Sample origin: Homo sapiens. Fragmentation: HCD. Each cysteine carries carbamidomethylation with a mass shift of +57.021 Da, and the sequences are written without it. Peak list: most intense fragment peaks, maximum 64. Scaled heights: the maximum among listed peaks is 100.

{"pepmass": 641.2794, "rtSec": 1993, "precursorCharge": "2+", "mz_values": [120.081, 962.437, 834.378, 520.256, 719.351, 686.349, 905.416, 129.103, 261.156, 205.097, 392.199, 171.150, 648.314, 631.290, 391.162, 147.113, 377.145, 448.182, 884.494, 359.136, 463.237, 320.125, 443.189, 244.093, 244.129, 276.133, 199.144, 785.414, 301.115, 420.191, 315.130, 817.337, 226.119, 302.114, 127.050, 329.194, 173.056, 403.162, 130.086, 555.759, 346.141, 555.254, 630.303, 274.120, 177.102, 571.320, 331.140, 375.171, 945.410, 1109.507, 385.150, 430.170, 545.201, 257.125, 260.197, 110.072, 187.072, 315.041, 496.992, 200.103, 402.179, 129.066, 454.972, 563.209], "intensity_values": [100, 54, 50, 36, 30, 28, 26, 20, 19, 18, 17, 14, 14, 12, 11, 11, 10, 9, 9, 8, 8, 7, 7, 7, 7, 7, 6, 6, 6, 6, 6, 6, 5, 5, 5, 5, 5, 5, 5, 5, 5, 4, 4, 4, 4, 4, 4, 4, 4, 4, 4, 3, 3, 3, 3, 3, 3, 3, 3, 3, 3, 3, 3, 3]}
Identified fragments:
120.081	imm. F
962.437	y10
834.378	y8
520.256	y5
719.351	y7
905.416	y9
129.103	y1-H2O
261.156	y2
205.097	internal FG
392.199	y3
648.314	y6
631.290	y6-NH3
391.162	internal DFGA
147.113	y1
377.145	b4
448.182	b5
359.136	b4-H2O
463.237	y4
320.125	b3
244.093	internal GAD
244.129	y2-NH3
276.133	internal FGA
420.191	a5
315.130	internal DAQ
302.114	b3-H2O
173.056	b2
130.086	y1-NH3
555.759	y11 2+ isotope
555.254	y11 2+
177.102	internal FG-CO
375.171	y3-NH3
945.410	y10-NH3
1109.507	y11
430.170	b5-H2O
545.201	b6-H2O
257.125	internal AQG
187.072	internal AD
200.103	internal AQ
129.066	internal GA
563.209	b6
Candidates, best first:
* GDFGADAQGAMNK (prob. 0.99)
PTMs: none
Chemical formula: C52H80N16O20S
Mass error: -1.0 ppm
Backbone bonds with an ion: 11 of 12
Residues whose order the peaks leave open: G1-D2